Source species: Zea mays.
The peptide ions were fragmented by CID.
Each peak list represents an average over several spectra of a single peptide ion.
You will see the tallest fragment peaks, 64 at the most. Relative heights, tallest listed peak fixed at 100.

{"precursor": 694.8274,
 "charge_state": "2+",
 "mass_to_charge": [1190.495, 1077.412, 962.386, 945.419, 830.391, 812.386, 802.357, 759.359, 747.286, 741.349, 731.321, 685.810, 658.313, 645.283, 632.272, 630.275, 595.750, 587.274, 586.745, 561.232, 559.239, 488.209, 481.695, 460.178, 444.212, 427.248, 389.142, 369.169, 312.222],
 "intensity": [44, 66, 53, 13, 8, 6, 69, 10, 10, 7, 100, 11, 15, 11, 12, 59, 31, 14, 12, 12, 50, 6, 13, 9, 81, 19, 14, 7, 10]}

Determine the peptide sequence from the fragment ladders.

The precursor has m/z 694.8274 and charge 2+, which gives a neutral mass of 1387.640 Da.

y series, read from the C-terminus, starting from water plus a proton (19.018):
y? 444.212: +425.194 = an unresolved gap
y? 559.239: +115.027 = D
y? 630.275: +71.036 = A
y? 731.321: +101.046 = T
y? 802.357: +71.036 = A
y? 962.386: +160.029 = perhaps C + G (order unknown)
y? 1077.412: +115.026 = D
y? 1190.495: +113.083 = L/I
Whole peptide (MH+) minus the last y ion: 198.15 = perhaps V + V

b series, reading in from the N-terminus, initial value a proton (1.007):
b? 312.222: +311.215 = an unresolved gap
b? 427.248: +115.026 = D
b? 587.274: +160.026 = perhaps C + G (order unknown)
b? 658.313: +71.039 = A
b? 759.359: +101.046 = T
b? 830.391: +71.032 = A
b? 945.419: +115.028 = D
Remainder from the last b ion to MH+ minus water: 425.22 = an unresolved gap

Reading, N- to C-terminus: {198.15}LD{160.026}ATAD{425.194} (unresolved stretches are given as masses). L = Leu or Ile.

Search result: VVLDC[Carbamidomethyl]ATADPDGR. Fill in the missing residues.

VV accounts for the 198.15 gap (calc. 198.137).
C[Carbamidomethyl] accounts for the 160.026 gap (calc. 160.031).
PDGR accounts for the 425.194 gap (calc. 425.202).
Calculated mass 1387.640 Da; observed 1387.640 Da.

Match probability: 0.99
Fragment assignments: b3 312.22, internal-LDC[Carbamidomethyl] 389.14, b4 427.25, y4 444.21, internal-LDC[Carbamidomethyl]A 460.18, y9^2+ 481.70, internal-VLDC[Carbamidomethyl] 488.21, y5 559.24, y11-H2O^2+ 586.75, b5 587.27, y11^2+ 595.75, y6 630.28, y12^2+ 645.28, b6 658.31, precursor-H2O^2+ 685.81, y7 731.32, b7-H2O 741.35, b7 759.36, y8 802.36, b8-H2O 812.39, b8 830.39, b9 945.42, y9 962.39, y10 1077.41, y11 1190.50